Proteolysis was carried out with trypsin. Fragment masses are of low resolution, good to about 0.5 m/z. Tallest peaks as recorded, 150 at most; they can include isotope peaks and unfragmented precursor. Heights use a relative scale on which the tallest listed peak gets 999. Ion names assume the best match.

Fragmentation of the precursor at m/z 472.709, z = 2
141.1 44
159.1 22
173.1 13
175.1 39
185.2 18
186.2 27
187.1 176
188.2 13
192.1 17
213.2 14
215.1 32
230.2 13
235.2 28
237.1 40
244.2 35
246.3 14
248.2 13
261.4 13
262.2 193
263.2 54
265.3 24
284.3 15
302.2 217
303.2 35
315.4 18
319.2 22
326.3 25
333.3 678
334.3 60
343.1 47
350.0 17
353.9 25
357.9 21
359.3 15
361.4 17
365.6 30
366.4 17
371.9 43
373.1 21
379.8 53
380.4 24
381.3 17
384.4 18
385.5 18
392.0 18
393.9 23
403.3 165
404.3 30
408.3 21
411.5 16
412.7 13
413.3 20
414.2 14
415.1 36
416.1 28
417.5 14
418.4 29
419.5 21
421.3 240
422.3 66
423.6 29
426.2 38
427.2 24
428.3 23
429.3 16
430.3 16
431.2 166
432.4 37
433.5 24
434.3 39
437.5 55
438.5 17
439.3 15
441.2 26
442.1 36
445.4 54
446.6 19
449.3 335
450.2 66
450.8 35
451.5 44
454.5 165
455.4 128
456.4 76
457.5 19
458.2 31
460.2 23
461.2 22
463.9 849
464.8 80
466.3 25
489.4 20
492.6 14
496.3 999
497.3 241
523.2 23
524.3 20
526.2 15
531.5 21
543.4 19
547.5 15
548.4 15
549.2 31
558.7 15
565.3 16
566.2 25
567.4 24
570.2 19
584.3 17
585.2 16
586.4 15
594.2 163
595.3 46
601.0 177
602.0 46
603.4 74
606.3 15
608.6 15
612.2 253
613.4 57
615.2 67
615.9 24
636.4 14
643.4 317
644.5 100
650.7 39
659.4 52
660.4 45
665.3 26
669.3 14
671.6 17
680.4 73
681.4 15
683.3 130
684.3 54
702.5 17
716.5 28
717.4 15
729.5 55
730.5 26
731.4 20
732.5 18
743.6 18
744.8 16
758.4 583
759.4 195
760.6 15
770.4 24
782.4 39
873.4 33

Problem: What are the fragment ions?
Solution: 175.1 = y1+; 262.2 = y2+; 333.3 = y3+; 496.3 = y4+; 643.4 = y5+; 758.4 = y6+; 873.4 = y7+; 187.1 = b2+; 302.2 = b3+; 449.3 = b4+; 612.2 = b5+; 683.3 = b6+; 770.4 = b7+; 244.2 = y2-H2O+; 431.2 = b4-H2O+; 594.2 = b5-H2O+; 665.3 = b6-H2O+; 159.1 = a2+; 463.9 = prec-H2O++; 450.2 = b4+ isotope; 497.3 = y4+ isotope; 595.3 = b5-H2O+ isotope; 613.4 = b5+ isotope; 644.5 = y5+ isotope; 684.3 = b6+ isotope; 759.4 = y6+ isotope

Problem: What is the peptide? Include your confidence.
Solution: ADDFYASR
How sure: 0.99

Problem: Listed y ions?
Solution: y1, y2, y3, y4, y5, y6 and y7.

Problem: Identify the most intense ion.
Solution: The peak at m/z 496.3 is y4+: the last 4 residues (YASR), charge 1+.